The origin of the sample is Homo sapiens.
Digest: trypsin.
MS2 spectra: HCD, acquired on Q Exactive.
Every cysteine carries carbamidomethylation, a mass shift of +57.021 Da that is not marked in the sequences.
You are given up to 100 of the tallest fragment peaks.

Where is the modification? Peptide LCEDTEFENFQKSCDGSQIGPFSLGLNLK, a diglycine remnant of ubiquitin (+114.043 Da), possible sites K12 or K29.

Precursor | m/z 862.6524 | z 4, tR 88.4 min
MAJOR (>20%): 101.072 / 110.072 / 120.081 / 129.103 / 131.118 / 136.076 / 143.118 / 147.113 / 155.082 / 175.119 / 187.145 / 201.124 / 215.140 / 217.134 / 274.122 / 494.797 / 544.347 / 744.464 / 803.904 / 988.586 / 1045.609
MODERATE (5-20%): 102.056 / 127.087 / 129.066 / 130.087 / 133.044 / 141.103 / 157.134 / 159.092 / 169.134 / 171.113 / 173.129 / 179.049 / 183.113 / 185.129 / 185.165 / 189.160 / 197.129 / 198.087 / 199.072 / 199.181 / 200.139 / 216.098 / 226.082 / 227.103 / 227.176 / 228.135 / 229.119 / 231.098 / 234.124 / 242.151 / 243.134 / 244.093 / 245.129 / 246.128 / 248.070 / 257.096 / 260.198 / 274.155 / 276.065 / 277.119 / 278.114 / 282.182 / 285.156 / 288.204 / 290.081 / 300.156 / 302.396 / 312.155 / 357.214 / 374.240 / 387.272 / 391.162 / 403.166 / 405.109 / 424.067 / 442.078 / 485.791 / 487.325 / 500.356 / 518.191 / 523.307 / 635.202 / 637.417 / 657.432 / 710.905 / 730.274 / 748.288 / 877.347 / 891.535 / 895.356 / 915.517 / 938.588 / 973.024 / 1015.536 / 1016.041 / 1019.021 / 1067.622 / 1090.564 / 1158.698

ion(s): y5 at 544.347, y9 at 988.586 and y10 at 1045.609 | fits: K12 | does not fit: K29. LCEDTEFENFQK(gg)SCDGSQIGPFSLGLNLK, with K12 as the site.

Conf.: very high
Marked peaks: 101.072 (imm(Q)) | 102.056 (imm(E)) | 120.081 (imm(F)) | 129.103 (y1-H2O) | 130.087 (y1-NH3) | 133.044 (imm(C(cam))) | 147.113 (y1) | 246.128 (a2) | 260.198 (y2) | 274.122 (b2) | 285.156 (GLN internal) | 357.214 (y3-NH3) | 374.240 (y3) | 391.162 (FEN internal) | 403.166 (b3) | 405.109 (CED internal) | 485.791 (y9-H2O^2) | 487.325 (y4) | 494.797 (y9^2) | 518.191 (b4) | 523.307 (y10^2) | 544.347 (y5) | 657.432 (y6) | 730.274 (b6-H2O) | 744.464 (y7) | 748.288 (b6) | 877.347 (b7-H2O) | 891.535 (y8) | 895.356 (b7) | 988.586 (y9) | 1045.609 (y10) | 1158.698 (y11)